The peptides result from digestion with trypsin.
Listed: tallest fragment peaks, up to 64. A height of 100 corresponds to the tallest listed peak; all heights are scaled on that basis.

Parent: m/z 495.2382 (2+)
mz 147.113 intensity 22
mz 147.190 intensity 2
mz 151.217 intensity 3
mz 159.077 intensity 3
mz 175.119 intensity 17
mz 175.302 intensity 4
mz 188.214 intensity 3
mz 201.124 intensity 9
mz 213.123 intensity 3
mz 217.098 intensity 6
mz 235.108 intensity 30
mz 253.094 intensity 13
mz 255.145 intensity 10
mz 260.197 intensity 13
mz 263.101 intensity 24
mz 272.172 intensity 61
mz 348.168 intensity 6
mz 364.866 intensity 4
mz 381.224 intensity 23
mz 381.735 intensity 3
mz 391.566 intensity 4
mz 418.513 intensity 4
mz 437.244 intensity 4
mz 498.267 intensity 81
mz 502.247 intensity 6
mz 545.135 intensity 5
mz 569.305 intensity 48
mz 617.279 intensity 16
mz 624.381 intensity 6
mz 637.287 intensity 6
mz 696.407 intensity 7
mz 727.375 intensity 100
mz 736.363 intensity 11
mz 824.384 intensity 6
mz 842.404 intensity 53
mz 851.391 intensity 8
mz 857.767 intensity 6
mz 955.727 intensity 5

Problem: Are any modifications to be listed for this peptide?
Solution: Modifications to report: none.

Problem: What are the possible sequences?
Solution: FDGTAPEPR
Confidence: near certain, 99%

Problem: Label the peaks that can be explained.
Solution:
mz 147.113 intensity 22 [unknown]
mz 147.190 intensity 2 [unknown]
mz 151.217 intensity 3 [unknown]
mz 159.077 intensity 3 [internal GT]
mz 175.119 intensity 17 [y(1)]
mz 175.302 intensity 4 [unknown]
mz 188.214 intensity 3 [unknown]
mz 201.124 intensity 9 [unknown]
mz 213.123 intensity 3 [unknown]
mz 217.098 intensity 6 [unknown]
mz 235.108 intensity 30 [a(2)]
mz 253.094 intensity 13 [unknown]
mz 255.145 intensity 10 [y(2)-NH3]
mz 260.197 intensity 13 [unknown]
mz 263.101 intensity 24 [b(2)]
mz 272.172 intensity 61 [y(2)]
mz 348.168 intensity 6 [unknown]
mz 364.866 intensity 4 [unknown]
mz 381.224 intensity 23 [unknown]
mz 381.735 intensity 3 [unknown]
mz 391.566 intensity 4 [unknown]
mz 418.513 intensity 4 [unknown]
mz 437.244 intensity 4 [unknown]
mz 498.267 intensity 81 [y(4)]
mz 502.247 intensity 6 [unknown]
mz 545.135 intensity 5 [unknown]
mz 569.305 intensity 48 [y(5)]
mz 617.279 intensity 16 [unknown]
mz 624.381 intensity 6 [unknown]
mz 637.287 intensity 6 [unknown]
mz 696.407 intensity 7 [unknown]
mz 727.375 intensity 100 [y(7)]
mz 736.363 intensity 11 [unknown]
mz 824.384 intensity 6 [y(8)-H2O]
mz 842.404 intensity 53 [y(8)]
mz 851.391 intensity 8 [unknown]
mz 857.767 intensity 6 [unknown]
mz 955.727 intensity 5 [unknown]

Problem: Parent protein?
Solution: Thiosulfate/3-mercaptopyruvate sulfurtransferase 1, mitochondrial (STR1, O64530), residues 274 to 282 (shared; other genes: 2).

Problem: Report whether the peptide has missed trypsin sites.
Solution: Zero missed sites.

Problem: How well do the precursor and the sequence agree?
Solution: Theoretical m/z = 495.2380, thus error = +0.4 ppm.